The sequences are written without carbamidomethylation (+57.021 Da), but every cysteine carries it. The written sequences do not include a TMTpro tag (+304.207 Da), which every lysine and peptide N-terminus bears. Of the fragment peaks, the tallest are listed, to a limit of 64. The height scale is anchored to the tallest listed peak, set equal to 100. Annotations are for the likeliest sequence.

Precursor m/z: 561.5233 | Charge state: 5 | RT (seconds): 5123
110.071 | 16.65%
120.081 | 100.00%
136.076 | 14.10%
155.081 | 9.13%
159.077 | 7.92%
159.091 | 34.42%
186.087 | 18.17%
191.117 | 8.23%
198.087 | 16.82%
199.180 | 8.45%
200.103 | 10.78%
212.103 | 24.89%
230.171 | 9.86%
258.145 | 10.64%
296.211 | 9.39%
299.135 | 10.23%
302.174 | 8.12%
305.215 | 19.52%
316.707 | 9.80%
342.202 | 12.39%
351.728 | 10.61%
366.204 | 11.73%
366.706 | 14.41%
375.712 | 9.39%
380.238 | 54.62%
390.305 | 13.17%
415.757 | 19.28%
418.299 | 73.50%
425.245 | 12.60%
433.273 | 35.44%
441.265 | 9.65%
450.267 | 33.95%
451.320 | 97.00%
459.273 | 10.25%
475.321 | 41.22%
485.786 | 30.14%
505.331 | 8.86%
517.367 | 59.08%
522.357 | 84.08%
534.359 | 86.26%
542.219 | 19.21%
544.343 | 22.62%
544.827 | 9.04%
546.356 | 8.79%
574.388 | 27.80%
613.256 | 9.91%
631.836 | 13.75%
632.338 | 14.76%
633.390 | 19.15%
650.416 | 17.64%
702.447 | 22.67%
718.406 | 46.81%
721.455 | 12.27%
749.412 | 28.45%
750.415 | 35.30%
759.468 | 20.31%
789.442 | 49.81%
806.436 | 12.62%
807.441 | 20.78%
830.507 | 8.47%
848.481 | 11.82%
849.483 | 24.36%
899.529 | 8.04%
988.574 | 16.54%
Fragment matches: int SAV (258.145), int PNS (299.135), tag ion (305.215), int LLD (342.202), a_1 (390.305), b_1 (418.299), y_1 (451.320), y_2-NH3 (505.331), b_2 (517.367), y_2 (522.357), int PNSGGE (542.219), b_3 (574.388), y_10²⁺ (631.836), y_10²⁺ iso1 (632.338), y_3-NH3 (633.390), y_3 (650.416), b_4 (702.447), y_4 (721.455), b_5 (759.468), b_6 (830.507), b_7-H2O (899.529), b_8 (988.574)
Proposed sequence: LVGQGASAVLLDLPNSGGEAQAK (high)
Formula: C110[13C]14H209N29[15N]4O39
Calculated mass: 2802.5737 Da
Precursor mass error: +2.3 ppm
Matched intensity: 38%
Cleavages seen: 12 of 22
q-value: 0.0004
Protein match: 3-hydroxyacyl-CoA dehydrogenase type-2 (HSD17B10, Q99714)
Position in protein: 30-52
Order not shown by the fragments: S7-A8, V9-L13, P14-E19

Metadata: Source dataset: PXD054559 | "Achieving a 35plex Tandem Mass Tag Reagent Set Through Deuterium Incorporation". Species sampled: Homo sapiens. Experimental condition: material: cells. Digestion was done with trypsin. The spectra were recorded with HCD fragmentation.